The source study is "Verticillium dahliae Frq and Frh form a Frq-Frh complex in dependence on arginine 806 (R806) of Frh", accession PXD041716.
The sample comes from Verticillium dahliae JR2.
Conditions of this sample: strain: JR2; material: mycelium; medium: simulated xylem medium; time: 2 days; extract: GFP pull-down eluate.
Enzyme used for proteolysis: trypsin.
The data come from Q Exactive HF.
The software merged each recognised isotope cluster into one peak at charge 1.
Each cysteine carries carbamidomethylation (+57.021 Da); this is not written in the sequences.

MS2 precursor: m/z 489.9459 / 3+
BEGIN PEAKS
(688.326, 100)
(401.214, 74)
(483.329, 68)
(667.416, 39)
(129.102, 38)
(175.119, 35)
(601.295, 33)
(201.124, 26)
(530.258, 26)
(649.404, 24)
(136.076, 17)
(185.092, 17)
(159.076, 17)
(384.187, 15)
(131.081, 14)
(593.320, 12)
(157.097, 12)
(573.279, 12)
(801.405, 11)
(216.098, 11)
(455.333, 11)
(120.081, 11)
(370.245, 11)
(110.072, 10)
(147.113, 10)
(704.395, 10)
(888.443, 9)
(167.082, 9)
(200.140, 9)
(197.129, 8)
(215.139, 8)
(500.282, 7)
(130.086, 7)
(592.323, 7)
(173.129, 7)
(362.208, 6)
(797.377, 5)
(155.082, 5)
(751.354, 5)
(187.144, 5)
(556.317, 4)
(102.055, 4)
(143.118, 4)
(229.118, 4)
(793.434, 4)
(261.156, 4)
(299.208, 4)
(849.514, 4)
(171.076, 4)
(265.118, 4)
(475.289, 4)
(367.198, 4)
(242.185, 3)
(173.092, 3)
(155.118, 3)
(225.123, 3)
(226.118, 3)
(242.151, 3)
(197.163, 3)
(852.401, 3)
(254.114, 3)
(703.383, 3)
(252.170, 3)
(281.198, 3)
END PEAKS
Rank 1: KAVAIPSISAEPER
Confidence in the match: 0.99
Formula: C64H110N18O21 | Monoisotopic mass: 1466.8093 Da | Taxon: Verticillium dahliae | Precursor neutral mass: 1466.816 Da | Residues whose order the peaks leave open: K1-A2, P12-E13
Fragment matches: 102.055 = immonium E, 131.081 = internal-SA-CO, 157.097 = internal-PS-CO, 159.076 = internal-SA, 167.082 = internal-PS-H2O, 173.129 = internal-SI-CO, 175.119 = y1, 185.092 = internal-PS, 200.140 = b2, 201.124 = internal-SI, 242.151 = internal-AVA, 281.198 = b3-H2O, 299.208 = b3, 370.245 = b4, 384.187 = y3-NH3, 401.214 = y3, 455.333 = a5, 483.329 = b5, 530.258 = y4, 601.295 = y5, 649.404 = b7-H2O, 667.416 = b7, 688.326 = y6, 801.405 = y7, 849.514 = b9-H2O, 888.443 = y8